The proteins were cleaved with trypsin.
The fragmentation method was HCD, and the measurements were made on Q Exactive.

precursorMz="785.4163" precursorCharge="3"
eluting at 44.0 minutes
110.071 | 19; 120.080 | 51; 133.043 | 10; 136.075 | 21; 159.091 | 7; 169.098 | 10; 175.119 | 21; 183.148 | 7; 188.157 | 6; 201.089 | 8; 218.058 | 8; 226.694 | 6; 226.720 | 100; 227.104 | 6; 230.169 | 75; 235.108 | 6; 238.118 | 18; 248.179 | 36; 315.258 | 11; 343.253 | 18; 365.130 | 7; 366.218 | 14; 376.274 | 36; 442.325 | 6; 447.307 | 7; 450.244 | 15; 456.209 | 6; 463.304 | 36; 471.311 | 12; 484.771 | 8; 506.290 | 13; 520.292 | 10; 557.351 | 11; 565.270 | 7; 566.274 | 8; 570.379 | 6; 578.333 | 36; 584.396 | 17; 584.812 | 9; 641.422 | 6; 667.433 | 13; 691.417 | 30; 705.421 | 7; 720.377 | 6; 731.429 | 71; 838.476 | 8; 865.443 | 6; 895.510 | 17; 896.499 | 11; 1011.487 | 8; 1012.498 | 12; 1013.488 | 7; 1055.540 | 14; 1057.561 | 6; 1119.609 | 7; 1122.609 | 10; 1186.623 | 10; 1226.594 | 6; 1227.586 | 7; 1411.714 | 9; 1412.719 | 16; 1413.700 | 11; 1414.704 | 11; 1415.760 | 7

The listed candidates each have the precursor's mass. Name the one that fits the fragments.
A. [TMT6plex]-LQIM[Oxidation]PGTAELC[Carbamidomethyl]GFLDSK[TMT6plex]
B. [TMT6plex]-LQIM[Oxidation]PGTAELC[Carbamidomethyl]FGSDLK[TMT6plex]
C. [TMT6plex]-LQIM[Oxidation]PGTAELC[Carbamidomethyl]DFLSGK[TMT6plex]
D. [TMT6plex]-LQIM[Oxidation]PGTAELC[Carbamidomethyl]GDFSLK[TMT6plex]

A, [TMT6plex]-LQIM[Oxidation]PGTAELC[Carbamidomethyl]GFLDSK[TMT6plex].

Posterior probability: 0.99
Explained peaks: 120.080 = imm. F | 133.043 = imm. C(cam) | 230.169 = whole tag | 315.258 = a1 | 343.253 = b1 | 365.130 = internal C[Carbamidomethyl]GF | 376.274 = y1 | 456.209 = internal PGTAE | 463.304 = y2 | 471.311 = b2 | 578.333 = y3 | 584.396 = b3 | 584.812 = y8 2+ | 667.433 = b4-CH4SO | 691.417 = y4 | 731.429 = b4 | 838.476 = y5 | 895.510 = y6 | 896.499 = y6 M+1 | 1055.540 = y7 | 1186.623 = b9